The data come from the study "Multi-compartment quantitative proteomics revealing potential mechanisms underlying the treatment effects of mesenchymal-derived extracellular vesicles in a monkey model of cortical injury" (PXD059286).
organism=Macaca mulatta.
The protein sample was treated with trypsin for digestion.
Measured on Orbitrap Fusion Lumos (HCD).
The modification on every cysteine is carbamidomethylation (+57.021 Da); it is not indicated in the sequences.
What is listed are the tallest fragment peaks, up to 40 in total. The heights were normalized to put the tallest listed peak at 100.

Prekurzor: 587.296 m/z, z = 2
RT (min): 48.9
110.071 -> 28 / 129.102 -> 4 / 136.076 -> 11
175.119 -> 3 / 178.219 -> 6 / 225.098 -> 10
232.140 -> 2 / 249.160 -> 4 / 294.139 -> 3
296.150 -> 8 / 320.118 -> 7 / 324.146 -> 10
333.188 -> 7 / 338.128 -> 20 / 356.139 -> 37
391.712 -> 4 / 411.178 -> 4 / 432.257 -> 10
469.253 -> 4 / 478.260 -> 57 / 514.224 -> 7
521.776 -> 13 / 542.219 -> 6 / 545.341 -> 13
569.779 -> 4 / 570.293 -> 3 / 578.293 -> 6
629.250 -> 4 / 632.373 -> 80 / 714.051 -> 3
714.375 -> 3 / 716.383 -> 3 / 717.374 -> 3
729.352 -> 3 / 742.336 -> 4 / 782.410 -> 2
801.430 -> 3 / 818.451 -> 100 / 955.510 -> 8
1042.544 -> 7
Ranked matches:
* MSHWSLVTGR - confident, 99%
Modifications: none; Calculated monoisotopic mass: 1172.5761 Da; Matched intensity: 88%; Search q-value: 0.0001
Fragment assignments: 175.12 -> y1; 232.14 -> y2; 333.19 -> y3; 432.26 -> y4; 545.34 -> y5; 632.37 -> y6; 818.45 -> y7; 955.51 -> y8; 478.26 -> y8^2; 1042.54 -> y9; 521.78 -> y9^2; 356.14 -> b3; 542.22 -> b4; 629.25 -> b5; 742.34 -> b6; 801.43 -> y7-17; 469.25 -> y8-18^2; 338.13 -> b3-18; 514.22 -> a4; 578.29 -> parent-18^2; 225.10 -> internal SH; 296.15 -> internal HW-28; 324.15 -> internal HW; 411.18 -> internal SHW; 110.07 -> immonium H